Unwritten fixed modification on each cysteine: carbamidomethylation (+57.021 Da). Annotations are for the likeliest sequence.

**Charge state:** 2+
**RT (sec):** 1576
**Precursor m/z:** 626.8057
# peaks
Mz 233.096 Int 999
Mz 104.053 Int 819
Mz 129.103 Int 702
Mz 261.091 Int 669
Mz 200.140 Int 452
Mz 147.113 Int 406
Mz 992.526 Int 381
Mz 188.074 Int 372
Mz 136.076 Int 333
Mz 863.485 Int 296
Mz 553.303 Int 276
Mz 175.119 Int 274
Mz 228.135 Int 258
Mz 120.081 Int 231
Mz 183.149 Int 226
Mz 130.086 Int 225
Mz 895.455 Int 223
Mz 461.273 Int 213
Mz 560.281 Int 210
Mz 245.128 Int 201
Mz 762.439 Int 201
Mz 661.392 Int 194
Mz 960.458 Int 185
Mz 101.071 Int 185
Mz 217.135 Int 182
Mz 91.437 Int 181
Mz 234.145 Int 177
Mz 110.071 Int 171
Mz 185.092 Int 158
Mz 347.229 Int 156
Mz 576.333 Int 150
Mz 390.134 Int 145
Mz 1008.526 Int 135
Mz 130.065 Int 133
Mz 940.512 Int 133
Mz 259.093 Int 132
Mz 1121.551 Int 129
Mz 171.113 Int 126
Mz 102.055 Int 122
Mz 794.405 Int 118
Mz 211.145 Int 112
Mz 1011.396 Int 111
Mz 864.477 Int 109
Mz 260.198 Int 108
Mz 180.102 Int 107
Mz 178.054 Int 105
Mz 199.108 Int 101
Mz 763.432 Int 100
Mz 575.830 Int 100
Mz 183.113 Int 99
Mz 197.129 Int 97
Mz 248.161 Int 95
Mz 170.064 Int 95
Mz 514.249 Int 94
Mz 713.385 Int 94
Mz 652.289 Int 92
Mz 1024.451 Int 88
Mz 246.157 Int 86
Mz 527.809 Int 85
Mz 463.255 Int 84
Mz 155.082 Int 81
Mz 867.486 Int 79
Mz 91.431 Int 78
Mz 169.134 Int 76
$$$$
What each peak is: 147.113 = y1 | 234.145 = y2 | 347.229 = y3 | 461.273 = y4 | 661.392 = y6 | 762.439 = y7 | 863.485 = y8 | 992.526 = y9 | 261.091 = b2 | 390.134 = b3 | 129.103 = y1-18 | 130.086 = y1-17 | 233.096 = a2 | 102.055 = Imm-E | 104.053 = Imm-M
Proposed sequence: MEETTSLNLSK [confident]
Formula: C51H89N13O21S; Calculated monoisotopic mass: 1251.6017 Da; Precursor error: -3.8 ppm; Intensity explained: 43%; Bonds covered: 8 of 10; Protein's organism: Mus musculus; Observed mass: 1251.597 Da

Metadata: The sample derives from Mus musculus. Experimental condition: strain: B16F10; material: cells; genotype: stable expression of TurboID-MFN2; extract: streptavidin pull-down of biotinylated proteins. Protein digestion was performed with trypsin. Acquired on Q Exactive with HCD.